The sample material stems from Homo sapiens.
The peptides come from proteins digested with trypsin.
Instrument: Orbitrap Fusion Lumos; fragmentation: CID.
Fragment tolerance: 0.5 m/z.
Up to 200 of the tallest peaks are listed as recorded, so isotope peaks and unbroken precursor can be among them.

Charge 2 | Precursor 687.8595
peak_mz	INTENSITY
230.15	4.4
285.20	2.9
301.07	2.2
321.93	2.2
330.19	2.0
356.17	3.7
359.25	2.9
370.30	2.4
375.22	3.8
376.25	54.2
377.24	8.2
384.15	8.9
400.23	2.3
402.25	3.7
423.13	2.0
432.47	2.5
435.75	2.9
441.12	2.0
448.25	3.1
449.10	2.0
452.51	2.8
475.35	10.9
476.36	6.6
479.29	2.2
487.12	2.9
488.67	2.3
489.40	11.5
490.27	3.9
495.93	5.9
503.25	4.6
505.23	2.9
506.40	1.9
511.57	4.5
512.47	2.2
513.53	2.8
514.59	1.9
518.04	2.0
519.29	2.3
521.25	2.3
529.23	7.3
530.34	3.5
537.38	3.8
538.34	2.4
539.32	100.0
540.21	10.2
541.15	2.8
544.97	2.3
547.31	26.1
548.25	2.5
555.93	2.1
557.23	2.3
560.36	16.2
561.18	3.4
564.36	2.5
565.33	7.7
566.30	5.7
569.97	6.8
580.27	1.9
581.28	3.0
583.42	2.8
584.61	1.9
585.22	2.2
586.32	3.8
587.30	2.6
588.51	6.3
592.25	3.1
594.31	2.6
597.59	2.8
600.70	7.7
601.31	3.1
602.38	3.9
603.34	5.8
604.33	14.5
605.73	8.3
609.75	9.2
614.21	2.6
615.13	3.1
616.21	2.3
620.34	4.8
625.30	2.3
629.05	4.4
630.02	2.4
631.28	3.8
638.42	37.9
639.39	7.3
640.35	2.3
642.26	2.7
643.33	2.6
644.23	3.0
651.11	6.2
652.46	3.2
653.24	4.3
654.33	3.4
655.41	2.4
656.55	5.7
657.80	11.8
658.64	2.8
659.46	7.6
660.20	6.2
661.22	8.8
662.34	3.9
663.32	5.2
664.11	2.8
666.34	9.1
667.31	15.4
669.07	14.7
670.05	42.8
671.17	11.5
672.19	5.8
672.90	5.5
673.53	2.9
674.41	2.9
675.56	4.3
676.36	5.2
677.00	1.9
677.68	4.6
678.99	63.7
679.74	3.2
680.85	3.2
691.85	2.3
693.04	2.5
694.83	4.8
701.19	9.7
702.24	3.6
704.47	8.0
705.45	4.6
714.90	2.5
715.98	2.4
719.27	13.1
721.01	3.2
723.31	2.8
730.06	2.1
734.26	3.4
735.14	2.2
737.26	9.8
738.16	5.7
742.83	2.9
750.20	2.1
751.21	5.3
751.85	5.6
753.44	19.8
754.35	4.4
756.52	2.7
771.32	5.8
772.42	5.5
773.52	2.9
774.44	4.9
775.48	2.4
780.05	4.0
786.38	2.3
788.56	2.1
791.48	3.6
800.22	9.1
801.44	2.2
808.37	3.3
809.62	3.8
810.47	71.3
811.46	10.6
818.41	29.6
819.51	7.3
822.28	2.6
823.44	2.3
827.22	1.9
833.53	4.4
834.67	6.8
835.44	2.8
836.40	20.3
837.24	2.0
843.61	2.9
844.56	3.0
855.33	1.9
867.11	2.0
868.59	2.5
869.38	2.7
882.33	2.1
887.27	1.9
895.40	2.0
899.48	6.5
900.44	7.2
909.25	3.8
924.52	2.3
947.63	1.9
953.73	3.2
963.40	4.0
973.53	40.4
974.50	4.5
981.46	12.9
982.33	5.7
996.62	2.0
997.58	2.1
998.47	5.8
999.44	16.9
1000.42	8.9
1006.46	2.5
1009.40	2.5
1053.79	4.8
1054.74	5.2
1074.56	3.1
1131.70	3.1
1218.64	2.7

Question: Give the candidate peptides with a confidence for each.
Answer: VGSGTYGDVYK[TMT6plex] - confident

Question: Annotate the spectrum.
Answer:
ion	m/z
y(1)	376.25
y(1) 13C	377.24
b(5)-H2O	384.15
b(5)	402.25
y(2)	539.32
y(2) 13C	540.21
b(6)-H2O	547.31
b(6)-H2O 13C	548.25
b(6)	565.33
b(7)-H2O	604.33
y(9) 2+	609.75
y(3)	638.42
y(3) 13C	639.39
precursor-H2O 2+	678.99
b(8)-H2O	719.27
b(8)	737.26
b(8) 13C	738.16
y(4)	753.44
y(4) 13C	754.35
y(5)	810.47
y(5) 13C	811.46
b(9)-H2O	818.41
b(9)-H2O 13C	819.51
b(9)	836.40
b(9) 13C	837.24
y(6)	973.53
y(6) 13C	974.50
b(10)-H2O	981.46
b(10)-H2O 13C	982.33
b(10)	999.44
b(10) 13C	1000.42
y(7)	1074.56
y(9)	1218.64

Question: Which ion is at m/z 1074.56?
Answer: m/z 1074.56 is assigned as y(7), that is, the last 7 residues (TYGDVYK), charge 1+.

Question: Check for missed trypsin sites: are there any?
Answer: Missed sites: 0.

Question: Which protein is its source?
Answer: Mitogen-activated protein kinase kinase kinase kinase 5 (MAP4K5, Q9Y4K4), residues 26 to 36.